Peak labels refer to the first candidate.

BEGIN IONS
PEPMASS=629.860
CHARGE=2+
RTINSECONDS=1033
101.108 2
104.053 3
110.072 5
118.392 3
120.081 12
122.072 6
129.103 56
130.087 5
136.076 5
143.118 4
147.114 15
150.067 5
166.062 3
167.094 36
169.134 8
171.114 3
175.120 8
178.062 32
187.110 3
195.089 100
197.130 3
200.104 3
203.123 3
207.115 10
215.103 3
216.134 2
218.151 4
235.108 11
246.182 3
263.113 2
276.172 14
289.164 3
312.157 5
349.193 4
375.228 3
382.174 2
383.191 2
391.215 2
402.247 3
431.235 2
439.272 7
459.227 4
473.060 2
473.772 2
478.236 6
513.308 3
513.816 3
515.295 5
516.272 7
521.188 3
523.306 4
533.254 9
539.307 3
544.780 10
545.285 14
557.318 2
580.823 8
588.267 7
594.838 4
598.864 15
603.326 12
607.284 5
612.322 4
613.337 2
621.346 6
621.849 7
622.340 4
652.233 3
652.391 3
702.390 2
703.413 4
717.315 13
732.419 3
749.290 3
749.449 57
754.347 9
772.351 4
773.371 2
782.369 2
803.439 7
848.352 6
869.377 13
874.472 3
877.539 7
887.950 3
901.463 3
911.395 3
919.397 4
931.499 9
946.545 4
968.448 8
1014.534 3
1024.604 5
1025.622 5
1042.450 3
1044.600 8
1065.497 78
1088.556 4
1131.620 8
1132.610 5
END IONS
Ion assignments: 101.108 is immonium K, 110.072 is immonium H, 120.081 is immonium F, 136.076 is immonium Y, 175.120 is y1, 207.115 is a2, 235.108 is b2, 289.164 is y3, 375.228 is y7(2+), 382.174 is b3, 402.247 is y4, 439.272 is y8(2+), 539.307 is y5, 621.346 is precursor-NH3(2+), 621.849 is precursor-NH3(2+)+i, 652.391 is y6, 702.390 is b6-H2O, 732.419 is y7-NH3, 749.449 is y7, 877.539 is y8, 1024.604 is y9
Candidates, best first:
- AYFKPIHIGGR [confident]
PTMs: none | Molecular formula: C60H91N17O13 | Theoretical neutral mass: 1257.6982 Da | Share of listed intensity explained: 19% | Bonds covered: 8 of 10 | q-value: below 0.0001 | Precursor neutral mass: 1257.705 Da

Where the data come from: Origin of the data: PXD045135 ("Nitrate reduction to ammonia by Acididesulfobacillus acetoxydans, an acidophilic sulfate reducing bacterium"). The sample derives from Acididesulfobacillus acetoxydans. The digest was prepared with trypsin. The peptide ions were fragmented by HCD; the mass spectrometer was Orbitrap Exploris 480.